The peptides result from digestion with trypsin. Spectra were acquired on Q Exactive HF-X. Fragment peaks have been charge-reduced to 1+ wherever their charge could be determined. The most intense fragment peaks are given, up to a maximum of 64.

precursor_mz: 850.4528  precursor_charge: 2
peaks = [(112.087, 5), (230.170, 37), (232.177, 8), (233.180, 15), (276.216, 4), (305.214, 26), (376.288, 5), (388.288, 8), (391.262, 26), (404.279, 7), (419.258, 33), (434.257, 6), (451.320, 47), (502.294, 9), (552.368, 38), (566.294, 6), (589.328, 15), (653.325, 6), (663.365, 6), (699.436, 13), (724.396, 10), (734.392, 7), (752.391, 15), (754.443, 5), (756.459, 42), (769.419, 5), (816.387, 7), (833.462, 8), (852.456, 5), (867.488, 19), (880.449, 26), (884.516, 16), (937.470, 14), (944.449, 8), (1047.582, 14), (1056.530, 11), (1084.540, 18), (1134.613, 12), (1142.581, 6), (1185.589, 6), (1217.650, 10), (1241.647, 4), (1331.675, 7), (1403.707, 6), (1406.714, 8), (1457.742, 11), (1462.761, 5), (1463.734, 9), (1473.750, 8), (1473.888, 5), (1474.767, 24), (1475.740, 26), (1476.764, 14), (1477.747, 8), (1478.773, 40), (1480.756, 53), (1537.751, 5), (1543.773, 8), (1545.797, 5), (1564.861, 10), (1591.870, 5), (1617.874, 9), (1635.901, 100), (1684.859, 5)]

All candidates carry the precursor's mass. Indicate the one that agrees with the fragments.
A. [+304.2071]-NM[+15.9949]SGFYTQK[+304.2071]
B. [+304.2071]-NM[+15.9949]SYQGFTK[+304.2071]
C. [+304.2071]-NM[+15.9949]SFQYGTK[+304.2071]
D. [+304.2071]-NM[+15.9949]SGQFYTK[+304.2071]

Chosen: B ([+304.2071]-NM[+15.9949]SYQGFTK[+304.2071]).

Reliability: 99%
Fragment annotation: y1 = 451.320, y4 = 756.459, y2 = 552.368, b1 = 419.258, a1 = 391.262, tag ion = 305.214, b5-CH4SO = 880.449, y5-NH3 = 867.488, b7-CH4SO = 1084.540, y5 = 884.516, b4-CH4SO = 752.391, b3-CH4SO = 589.328, b6-CH4SO = 937.470, y6 = 1047.582, y3 = 699.436, y7 = 1134.613, y8-CH4SO = 1217.650, b2-CH4SO = 502.294, b5 = 944.449, b4 = 816.387, b8-CH4SO = 1185.589, b3 = 653.325, b2 = 566.294